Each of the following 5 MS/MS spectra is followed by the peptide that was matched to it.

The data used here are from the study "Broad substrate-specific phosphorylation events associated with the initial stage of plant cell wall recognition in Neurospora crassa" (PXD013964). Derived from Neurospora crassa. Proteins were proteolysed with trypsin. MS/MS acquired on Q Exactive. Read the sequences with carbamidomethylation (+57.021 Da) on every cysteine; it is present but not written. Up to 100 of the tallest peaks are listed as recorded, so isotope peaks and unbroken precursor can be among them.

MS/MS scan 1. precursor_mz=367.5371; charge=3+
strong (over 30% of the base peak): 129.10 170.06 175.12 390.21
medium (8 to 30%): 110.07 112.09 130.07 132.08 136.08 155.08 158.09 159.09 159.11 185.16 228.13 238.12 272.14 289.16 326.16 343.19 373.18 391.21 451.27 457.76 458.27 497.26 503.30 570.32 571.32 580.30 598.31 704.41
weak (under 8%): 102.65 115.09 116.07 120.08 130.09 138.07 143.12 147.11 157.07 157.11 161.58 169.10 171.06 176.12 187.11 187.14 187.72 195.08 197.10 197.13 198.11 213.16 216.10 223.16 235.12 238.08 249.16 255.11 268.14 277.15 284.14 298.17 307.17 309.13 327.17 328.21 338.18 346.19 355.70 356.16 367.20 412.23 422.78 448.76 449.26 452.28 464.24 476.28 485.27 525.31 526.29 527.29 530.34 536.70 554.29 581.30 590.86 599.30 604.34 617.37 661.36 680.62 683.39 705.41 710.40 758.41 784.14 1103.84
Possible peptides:
1. WRPGTITNR | 99%
Residues whose order the peaks leave open: none
Peak assignments: imm R-NH3 = 112.09, PG internal = 155.08, y1-H2O = 157.11, y1-NH3 = 158.09, imm W = 159.09, y1 = 175.12, y1 M+1 = 176.12, TN internal = 216.10, y2-NH3 = 272.14, y2 = 289.16, b2-NH3 = 326.16, b2-NH3 M+1 = 327.17, b2 = 343.19, y3-NH3 = 373.18, y3 = 390.21, y3 M+1 = 391.21, RPGT internal = 412.23, y8-H2O²⁺ = 448.76, y8²⁺ = 457.76, y8²⁺ M+1 = 458.27, b4 = 497.26, y4 = 503.30, a5 = 570.32, a5 M+1 = 571.32, b5-H2O = 580.30, b5-H2O M+1 = 581.30, b5 = 598.31, y5 = 604.34, y6 = 661.36, y7 = 758.41

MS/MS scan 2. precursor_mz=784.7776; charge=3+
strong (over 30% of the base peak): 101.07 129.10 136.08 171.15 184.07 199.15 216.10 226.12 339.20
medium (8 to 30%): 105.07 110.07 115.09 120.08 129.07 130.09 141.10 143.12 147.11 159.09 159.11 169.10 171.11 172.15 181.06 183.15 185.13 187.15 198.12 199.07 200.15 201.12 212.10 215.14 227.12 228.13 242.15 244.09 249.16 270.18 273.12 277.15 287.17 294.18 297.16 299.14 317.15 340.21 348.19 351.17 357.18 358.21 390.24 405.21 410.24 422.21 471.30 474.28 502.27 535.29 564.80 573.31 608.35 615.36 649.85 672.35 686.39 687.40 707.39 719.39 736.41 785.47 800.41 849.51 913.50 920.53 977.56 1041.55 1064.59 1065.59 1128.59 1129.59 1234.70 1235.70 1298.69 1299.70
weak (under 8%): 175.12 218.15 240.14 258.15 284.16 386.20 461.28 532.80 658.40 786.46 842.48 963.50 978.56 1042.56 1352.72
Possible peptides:
1. VVAPQLYLAVGISGAIQHLAGM(+15.99)K | 99%
Residues whose order the peaks leave open: P4-V10, G11-I12, G14-A15, G21-M22
Peak assignments: imm Q = 101.07, imm H = 110.07, y1-H2O = 129.10, y1-NH3 = 130.09, imm Y = 136.08, y1 = 147.11, a2 = 171.15, a2 M+1 = 172.15, b2 = 199.15, b2 M+1 = 200.15, SGA internal = 216.10, AVG internal = 228.13, GIS-H2O internal = 240.14, GAI internal = 242.15, GIS internal = 258.15, b3 = 270.18, y3-CH4SO = 287.17, APQ internal = 297.16, PQL internal = 339.20, PQL internal M+1 = 340.21, YLA internal = 348.19, y3 = 351.17, y4-CH4SO = 358.21, LYL internal = 390.24, QLY internal = 405.21, APQL internal = 410.24, y4 = 422.21, LYLA internal = 461.28, y5-CH4SO = 471.30, PQLY internal = 502.27, y11-CH4SO²⁺ = 532.80, y5 = 535.29, y11²⁺ = 564.80, y6-CH4SO = 608.35, PQLYL internal = 615.36, y13²⁺ = 649.85, y6 = 672.35, PQLYLA internal = 686.39, PQLYLA internal M+1 = 687.40, y7-CH4SO = 736.41, y7 = 800.41, y8 = 913.50, y18-H2O²⁺ = 920.53, y10-CH4SO = 977.56, y10-CH4SO M+1 = 978.56, y10 = 1041.55, y10 M+1 = 1042.56, y11-CH4SO = 1064.59, y11-CH4SO M+1 = 1065.59, y11 = 1128.59, y11 M+1 = 1129.59, y13-CH4SO = 1234.70, y13-CH4SO M+1 = 1235.70, y13 = 1298.69, y13 M+1 = 1299.70

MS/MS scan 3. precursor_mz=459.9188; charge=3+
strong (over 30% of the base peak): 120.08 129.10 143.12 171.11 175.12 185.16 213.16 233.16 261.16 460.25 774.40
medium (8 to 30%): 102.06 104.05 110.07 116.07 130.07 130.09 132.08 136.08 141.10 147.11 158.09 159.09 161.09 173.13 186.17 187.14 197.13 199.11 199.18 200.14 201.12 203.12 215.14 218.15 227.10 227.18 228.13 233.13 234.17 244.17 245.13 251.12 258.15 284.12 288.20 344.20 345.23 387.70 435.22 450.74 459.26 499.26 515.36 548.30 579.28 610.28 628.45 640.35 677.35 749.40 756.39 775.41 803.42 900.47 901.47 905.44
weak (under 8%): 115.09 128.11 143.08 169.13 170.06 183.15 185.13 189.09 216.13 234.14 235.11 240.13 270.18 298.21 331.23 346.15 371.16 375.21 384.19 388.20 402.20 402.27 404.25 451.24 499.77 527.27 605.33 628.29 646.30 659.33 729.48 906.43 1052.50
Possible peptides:
1. VIIFMPEGSKEK | 99%
Residues whose order the peaks leave open: V1-I2, I3-F4, G8-S9, K10-E11
Peak assignments: imm E = 102.06, imm M = 104.05, imm F = 120.08, y1-H2O = 129.10, y2-NH3²⁺ = 130.07, y1-NH3 = 130.09, y1 = 147.11, a2 = 185.16, a2 M+1 = 186.17, b2 = 213.16, y2-H2O = 258.15, PEG internal = 284.12, PEGS internal = 371.16, y7²⁺ = 387.70, y7²⁺ M+1 = 388.20, EGSK internal = 402.20, y3 = 404.25, y5 = 548.30, PEGSKE internal = 628.29, y6-H2O = 659.33, y6 = 677.35, y7-H2O = 756.39, y7 = 774.40, y7 M+1 = 775.41, y8 = 905.44

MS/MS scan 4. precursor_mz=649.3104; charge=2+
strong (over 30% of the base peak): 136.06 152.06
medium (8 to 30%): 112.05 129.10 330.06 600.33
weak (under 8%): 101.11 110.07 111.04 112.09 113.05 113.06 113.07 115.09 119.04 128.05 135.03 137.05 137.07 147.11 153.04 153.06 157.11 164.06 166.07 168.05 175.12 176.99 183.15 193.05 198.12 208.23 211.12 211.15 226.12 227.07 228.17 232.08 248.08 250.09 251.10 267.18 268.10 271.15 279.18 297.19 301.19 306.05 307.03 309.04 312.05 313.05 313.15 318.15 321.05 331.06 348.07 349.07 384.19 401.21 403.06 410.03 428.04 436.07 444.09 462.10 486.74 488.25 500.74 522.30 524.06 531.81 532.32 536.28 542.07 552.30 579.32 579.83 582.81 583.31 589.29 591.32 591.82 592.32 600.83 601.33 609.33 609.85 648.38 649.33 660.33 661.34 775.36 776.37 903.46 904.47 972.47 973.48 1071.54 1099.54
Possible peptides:
1. KVS(+79.97)KDATSPER | 90%
Residues whose order the peaks leave open: K1-V2, P9-E10
Peak assignments: a1 = 101.11, imm R-NH3 = 112.09, y1-H2O = 157.11, y1 = 175.12, b2-NH3 = 211.15, b2 = 228.17, b3-H3PO4 = 297.19, y3-NH3 = 384.19, y3 = 401.21, y9-H3PO4²⁺ = 486.74, y4 = 488.25, y10-H3PO4²⁺ = 536.28, y5 = 589.29, p-H3PO4²⁺ = 600.33, p-H3PO4²⁺ M+1 = 600.83, p-H3PO4²⁺ M+2 = 601.33, y6 = 660.33, y6 M+1 = 661.34, y7 = 775.36, y7 M+1 = 776.37, y8 = 903.46, y8 M+1 = 904.47, y9-H3PO4 = 972.47, y9-H3PO4 M+1 = 973.48, y10-H3PO4 = 1071.54

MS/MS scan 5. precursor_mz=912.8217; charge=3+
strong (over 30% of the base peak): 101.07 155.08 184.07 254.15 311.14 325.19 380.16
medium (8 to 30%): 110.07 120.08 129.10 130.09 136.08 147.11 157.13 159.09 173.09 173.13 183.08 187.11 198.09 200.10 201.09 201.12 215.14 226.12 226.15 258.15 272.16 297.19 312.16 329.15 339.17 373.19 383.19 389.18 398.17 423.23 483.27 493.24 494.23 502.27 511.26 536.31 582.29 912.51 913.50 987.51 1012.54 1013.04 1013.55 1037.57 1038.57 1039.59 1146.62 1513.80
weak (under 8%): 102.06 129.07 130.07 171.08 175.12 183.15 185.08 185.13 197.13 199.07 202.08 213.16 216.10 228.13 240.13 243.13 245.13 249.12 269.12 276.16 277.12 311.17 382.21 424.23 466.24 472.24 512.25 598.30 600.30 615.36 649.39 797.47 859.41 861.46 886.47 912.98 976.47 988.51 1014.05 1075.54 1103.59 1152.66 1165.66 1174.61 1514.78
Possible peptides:
1. EAQSLAIPGVAWSNFKPQYLIFEK | 99%
Residues whose order the peaks leave open: E1-A2, S4-A6, P8-A11, S13-F15, K16-Y19
Peak assignments: imm Q = 101.07, a1 = 102.06, imm F = 120.08, y1-H2O = 129.10, y2-NH3²⁺ = 130.07, y1-NH3 = 130.09, imm Y = 136.08, y1 = 147.11, imm W = 159.09, a2 = 173.09, b2-H2O = 183.08, b2 = 201.09, GVA internal = 228.13, PGV internal = 254.15, y2-H2O = 258.15, SLA internal = 272.16, y2 = 276.16, b3-H2O = 311.14, PGVA internal = 325.19, b3 = 329.15, PQY internal = 389.18, b4-H2O = 398.17, y3 = 423.23, y3 M+1 = 424.23, PQYL internal = 502.27, b5-H2O = 511.26, y4 = 536.31, b6-H2O = 582.29, PGVAWS internal = 598.30, b6 = 600.30, y5 = 649.39, y17²⁺ = 1012.54, y17²⁺ M+1 = 1013.04, y17²⁺ M+2 = 1013.55, y17²⁺ M+3 = 1014.05, b11 = 1037.57, b11 M+1 = 1038.57, y9 = 1165.66, y12 = 1513.80